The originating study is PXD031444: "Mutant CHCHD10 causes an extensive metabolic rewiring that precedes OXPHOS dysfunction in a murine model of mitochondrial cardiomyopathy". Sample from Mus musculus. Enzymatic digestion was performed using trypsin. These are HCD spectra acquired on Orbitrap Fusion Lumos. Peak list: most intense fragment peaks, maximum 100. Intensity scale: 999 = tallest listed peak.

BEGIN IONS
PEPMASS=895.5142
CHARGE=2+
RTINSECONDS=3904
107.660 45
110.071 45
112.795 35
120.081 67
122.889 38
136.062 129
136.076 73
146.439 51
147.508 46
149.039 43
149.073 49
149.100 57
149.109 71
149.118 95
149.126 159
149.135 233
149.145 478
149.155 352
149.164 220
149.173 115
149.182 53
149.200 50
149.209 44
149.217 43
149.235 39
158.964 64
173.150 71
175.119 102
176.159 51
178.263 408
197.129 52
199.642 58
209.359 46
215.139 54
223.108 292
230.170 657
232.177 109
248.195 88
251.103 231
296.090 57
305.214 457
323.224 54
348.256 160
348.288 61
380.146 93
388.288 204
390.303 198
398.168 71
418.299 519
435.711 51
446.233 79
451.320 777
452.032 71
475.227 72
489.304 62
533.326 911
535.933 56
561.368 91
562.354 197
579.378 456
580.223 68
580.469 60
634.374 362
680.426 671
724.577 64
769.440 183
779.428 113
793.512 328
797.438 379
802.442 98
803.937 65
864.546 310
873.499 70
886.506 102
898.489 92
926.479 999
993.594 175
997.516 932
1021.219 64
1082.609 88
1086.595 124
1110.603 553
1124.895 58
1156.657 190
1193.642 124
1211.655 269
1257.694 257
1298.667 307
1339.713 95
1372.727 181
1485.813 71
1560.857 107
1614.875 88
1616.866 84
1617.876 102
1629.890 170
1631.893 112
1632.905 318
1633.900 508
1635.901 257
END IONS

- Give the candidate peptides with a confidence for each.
  [TMTpro]-LDTYEALTQK[TMTpro]
Confidence in the match: 0.99

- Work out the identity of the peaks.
  136.076 -> immonium Y, 197.129 -> int(LT-H2O), 215.139 -> int(LT), 305.214 -> intact tag, 380.146 -> int(DTY), 390.303 -> a1+, 418.299 -> b1+, 451.320 -> y1+, 533.326 -> b2+, 561.368 -> y2-H2O+, 562.354 -> y2-NH3+, 579.378 -> y2+, 634.374 -> b3+, 680.426 -> y3+, 769.440 -> a4+, 779.428 -> b4-H2O+, 793.512 -> y4+, 797.438 -> b4+, 864.546 -> y5+, 886.506 -> prec-H2O++, 898.489 -> a5+, 926.479 -> b5+, 993.594 -> y6+, 997.516 -> b6+, 1082.609 -> a7+, 1110.603 -> b7+, 1156.657 -> y7+, 1193.642 -> b8-H2O+, 1211.655 -> b8+, 1257.694 -> y8+, 1339.713 -> b9+, 1372.727 -> y9+

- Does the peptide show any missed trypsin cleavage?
  It has none.

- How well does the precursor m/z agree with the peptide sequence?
  Calculated m/z: 895.5132; error: +1.1 ppm.